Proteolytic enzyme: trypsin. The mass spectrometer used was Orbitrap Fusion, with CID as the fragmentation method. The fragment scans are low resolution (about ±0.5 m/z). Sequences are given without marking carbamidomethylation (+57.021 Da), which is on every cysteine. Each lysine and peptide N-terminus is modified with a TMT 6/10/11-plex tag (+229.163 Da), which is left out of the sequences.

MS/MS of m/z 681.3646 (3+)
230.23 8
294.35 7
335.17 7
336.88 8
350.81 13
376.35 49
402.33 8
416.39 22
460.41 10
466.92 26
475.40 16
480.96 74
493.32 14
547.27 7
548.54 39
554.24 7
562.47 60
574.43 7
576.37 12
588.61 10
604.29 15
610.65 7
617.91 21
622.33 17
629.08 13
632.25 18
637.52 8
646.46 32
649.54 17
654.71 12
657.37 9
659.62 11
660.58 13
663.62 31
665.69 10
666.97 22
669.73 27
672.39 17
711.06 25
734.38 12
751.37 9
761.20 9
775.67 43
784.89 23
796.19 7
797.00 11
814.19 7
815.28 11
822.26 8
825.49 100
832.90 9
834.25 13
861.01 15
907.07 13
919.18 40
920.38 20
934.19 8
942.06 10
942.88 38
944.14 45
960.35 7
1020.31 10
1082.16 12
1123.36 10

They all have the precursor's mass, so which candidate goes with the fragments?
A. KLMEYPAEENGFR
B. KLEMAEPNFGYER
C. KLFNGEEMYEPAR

A

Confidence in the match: near certain
Peaks accounted for: {"b(1)^2": 294.35, "b(2)^2": 350.81, "y(6)^2": 376.35, "b(3)^2": 416.39, "y(8)^2": 460.41, "b(4)^2": 480.96, "y(4)": 493.32, "b(5)^2": 562.47, "y(5)-H2O": 604.29, "y(5)": 622.33, "b(7)-H2O^2": 637.52, "b(7)^2": 646.46, "b(8)^2": 711.06, "y(6)": 751.37, "b(9)^2": 775.67, "y(7)": 822.26, "b(10)^2": 832.90, "b(11)^2": 861.01, "y(8)": 919.18, "y(8) iso1": 920.38, "b(4)": 960.35}